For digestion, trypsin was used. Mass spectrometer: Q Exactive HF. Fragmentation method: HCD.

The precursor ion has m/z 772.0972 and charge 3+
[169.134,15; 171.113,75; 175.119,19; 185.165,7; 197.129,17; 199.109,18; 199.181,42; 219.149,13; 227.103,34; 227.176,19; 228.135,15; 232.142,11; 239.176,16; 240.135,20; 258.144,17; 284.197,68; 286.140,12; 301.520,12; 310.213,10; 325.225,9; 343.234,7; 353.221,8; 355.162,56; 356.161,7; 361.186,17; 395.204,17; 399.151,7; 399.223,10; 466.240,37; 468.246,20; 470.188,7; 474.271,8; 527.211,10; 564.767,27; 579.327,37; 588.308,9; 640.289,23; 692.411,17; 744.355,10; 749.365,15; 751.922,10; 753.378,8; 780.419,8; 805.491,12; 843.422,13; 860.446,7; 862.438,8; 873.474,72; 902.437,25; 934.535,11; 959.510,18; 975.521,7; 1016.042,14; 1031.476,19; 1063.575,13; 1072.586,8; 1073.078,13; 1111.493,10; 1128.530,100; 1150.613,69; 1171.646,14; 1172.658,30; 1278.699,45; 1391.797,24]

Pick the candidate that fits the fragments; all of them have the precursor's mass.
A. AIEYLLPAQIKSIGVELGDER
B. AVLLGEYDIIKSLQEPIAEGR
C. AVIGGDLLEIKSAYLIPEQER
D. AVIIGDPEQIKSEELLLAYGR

Which one? D, AVIIGDPEQIKSEELLLAYGR. Matches among the b and y ions: 1 for A, 8 for B, 5 for C and 18 for D.

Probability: 99%
Ion assignments:
  175.119 y1
  232.142 y2
  395.204 y3
  466.240 y4
  579.327 y5
  692.411 y6
  805.491 y7
  934.535 y8
  1063.575 y9
  1150.613 y10
  1278.699 y11
  1391.797 y12
  873.474 y15^2
  959.510 y17^2
  1016.042 y18^2
  1072.586 y19^2
  171.113 b2
  284.197 b3
  751.922 y13-NH3^2
  199.109 PE-CO internal
  199.181 II-CO internal
  227.103 PE internal
  227.176 II internal
  286.140 IGD internal
  355.162 PEQ internal
  399.151 GDPE internal
  399.223 IIGD internal
  468.246 PEQI internal
  470.188 DPEQ internal